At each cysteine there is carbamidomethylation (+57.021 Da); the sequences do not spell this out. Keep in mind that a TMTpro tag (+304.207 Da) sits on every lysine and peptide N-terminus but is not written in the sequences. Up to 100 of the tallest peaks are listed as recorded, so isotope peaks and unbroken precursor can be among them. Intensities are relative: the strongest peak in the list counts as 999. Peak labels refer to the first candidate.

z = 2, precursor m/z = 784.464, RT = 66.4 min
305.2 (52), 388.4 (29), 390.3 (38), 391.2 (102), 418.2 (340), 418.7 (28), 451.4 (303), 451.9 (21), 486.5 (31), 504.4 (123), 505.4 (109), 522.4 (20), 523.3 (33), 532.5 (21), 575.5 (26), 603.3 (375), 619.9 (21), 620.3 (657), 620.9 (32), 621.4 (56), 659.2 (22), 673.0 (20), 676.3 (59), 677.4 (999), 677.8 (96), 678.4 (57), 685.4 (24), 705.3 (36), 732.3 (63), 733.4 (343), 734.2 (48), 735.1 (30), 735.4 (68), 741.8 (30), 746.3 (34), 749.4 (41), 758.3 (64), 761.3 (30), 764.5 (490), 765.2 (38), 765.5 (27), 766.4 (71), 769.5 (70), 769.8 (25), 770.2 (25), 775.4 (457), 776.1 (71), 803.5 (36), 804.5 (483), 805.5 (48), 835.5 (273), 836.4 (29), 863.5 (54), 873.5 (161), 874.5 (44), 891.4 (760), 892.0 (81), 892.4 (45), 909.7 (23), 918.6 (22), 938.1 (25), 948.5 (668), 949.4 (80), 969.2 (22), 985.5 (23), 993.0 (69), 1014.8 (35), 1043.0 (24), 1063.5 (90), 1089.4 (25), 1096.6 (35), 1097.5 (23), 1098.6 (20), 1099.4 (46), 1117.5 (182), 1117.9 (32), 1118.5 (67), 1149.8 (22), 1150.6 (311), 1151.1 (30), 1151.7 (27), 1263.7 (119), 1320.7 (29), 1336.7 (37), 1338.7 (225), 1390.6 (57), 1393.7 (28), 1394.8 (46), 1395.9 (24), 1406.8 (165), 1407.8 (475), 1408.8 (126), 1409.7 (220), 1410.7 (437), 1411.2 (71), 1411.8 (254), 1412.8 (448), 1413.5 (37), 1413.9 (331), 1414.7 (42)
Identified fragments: 451.4 is y1 +K, 677.4 is y3 +PE, 764.5 is y4 +S, 835.5 is y5 +A, 948.5 is y6 +L, 1063.5 is y7 +D, 1150.6 is y8 +S, 418.2 is b1 +L, 620.3 is b3 +SD, 733.4 is b4 +L, 804.5 is b5 +A, 891.4 is b6 +S, 1117.5 is b8 +PE, 746.3 is y4-H2O, 873.5 is b6-H2O, 390.3 is a1, 863.5 is a6, 775.4 is prec-H2O(2+), 805.5 is b5+i, 836.4 is y5+i, 874.5 is b6-H2O+i, 949.4 is y6+i
Possible sequences:
  LSDLASPEK 99%
Mods: only the fixed ones; Chemical formula: C57[13C]14H120N12[15N]4O22; Matched intensity: 53%; Cleavages seen: 7 of 8; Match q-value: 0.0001; Protein: serine-type D-Ala-D-Ala carboxypeptidase (KY5_3489c, A0A291QAI1); Location: 460-468; Measured neutral mass: 1566.913 Da; Residues the ladder does not order: P7-E8

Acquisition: The sample under study is from Streptomyces formicae. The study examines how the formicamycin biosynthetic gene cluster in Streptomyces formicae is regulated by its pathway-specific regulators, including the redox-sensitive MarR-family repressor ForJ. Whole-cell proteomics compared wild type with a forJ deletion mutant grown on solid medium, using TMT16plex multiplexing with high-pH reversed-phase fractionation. Experimental condition: material: whole-cell biomass; medium: SFM agar; time: 5 days growth. Peptides were produced with trypsin as the protease. Setup: Orbitrap Eclipse, CID. Expect fragment mass errors of up to 0.5 m/z.